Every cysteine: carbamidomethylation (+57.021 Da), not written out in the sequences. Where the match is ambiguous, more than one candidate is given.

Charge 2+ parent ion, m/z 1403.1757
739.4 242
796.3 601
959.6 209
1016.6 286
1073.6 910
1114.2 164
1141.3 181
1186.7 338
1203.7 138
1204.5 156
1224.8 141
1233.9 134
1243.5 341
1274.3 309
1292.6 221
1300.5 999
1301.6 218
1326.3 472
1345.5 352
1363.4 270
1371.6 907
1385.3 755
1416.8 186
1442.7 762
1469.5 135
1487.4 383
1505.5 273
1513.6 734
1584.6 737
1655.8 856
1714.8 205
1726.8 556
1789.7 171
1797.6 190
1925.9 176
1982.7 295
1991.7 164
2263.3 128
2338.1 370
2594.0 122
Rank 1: GPGQQGPGGSGGAAAAAAAAGGLGGYGPGQQGPR
Probability: 0.99
Modified residues: none; Precursor mass error: +1.1 ppm; Share of listed intensity explained: 87%; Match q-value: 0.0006; Precursor neutral mass: 2804.337 Da; Residues whose order the peaks leave open: G1-P2, P7-S10, G12-A13, P28-R34
Fragment ions:
739.4,y7
796.3,y8
959.6,y9
1016.6,y10
1073.6,y11
1141.3,y28^2
1186.7,y12
1203.7,b16-H2O
1204.5,b16-NH3
1224.8,y30-H2O^2
1233.9,y30^2
1243.5,y13
1292.6,b17
1300.5,y14
1301.6,y14 isotope
1326.3,y32^2
1345.5,b18-H2O
1363.4,b18
1371.6,y15
1416.8,b19-H2O
1442.7,y16
1505.5,b20
1513.6,y17
1584.6,y18
1655.8,y19
1714.8,b23-H2O
1726.8,y20
1789.7,b24
1797.6,y21
1925.9,y23
1982.7,y24
1991.7,b26-H2O
2338.1,y29
2594.0,y31

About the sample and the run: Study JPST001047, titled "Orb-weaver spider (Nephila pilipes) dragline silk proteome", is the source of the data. Sample source (organism): Nephila pilipes. Recorded for this sample: material: dragline silk. Proteins were digested with trypsin. Data acquired on LTQ Orbitrap. Expect fragment mass errors of up to 0.5 m/z.